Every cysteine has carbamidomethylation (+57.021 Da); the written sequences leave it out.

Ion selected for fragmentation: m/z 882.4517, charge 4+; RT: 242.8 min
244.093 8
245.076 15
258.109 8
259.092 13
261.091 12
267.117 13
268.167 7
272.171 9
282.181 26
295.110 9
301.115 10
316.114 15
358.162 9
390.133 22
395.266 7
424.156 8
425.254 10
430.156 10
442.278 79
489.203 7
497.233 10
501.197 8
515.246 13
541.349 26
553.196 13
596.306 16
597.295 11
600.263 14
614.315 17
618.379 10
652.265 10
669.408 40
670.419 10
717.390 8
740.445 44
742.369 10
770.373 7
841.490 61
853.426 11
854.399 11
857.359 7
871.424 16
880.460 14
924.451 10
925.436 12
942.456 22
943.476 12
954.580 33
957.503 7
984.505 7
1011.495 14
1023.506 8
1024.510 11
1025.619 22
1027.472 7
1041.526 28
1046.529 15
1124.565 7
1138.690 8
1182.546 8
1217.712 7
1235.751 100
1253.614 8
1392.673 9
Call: AVENTVQEAVGQDEAVYMEEVPLALTAQVPGLR
Certainty: probable
Error: +3.3 ppm
Species: Homo sapiens
Precursor neutral mass: 3525.778 Da
Peak annotations: 244.093 int(EN), 245.076 int(DE), 258.109 int(QE), 259.092 int(EE), 261.091 int(ME), 267.117 int(YM-CO), 268.167 int(PGL), 282.181 int(PLA), 295.110 int(YM), 301.115 int(GQD), 316.114 int(DEA), 358.162 int(EEV), 390.133 int(MEE), 395.266 int(PLAL), 424.156 int(YME), 425.254 y4-NH3, 430.156 int(GQDE), 442.278 y4, 489.203 int(MEEV), 497.233 b5-H2O, 515.246 b5, 541.349 y5, 553.196 int(YMEE), 596.306 b6-H2O, 597.295 b6-NH3, 614.315 b6, 618.379 y12^2, 669.408 y6, 740.445 y7, 742.369 b7, 841.490 y8, 854.399 b8-NH3, 871.424 b8, 924.451 b9-H2O, 925.436 b9-NH3, 942.456 b9, 954.580 y9, 1023.506 b10-H2O, 1024.510 b10-NH3, 1025.619 y10, 1041.526 b10, 1138.690 y11, 1235.751 y12

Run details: Species sampled: Homo sapiens. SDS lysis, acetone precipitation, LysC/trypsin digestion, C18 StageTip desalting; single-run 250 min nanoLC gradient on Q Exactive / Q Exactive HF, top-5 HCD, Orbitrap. Protease for the digest: trypsin. Peptides were fragmented with HCD.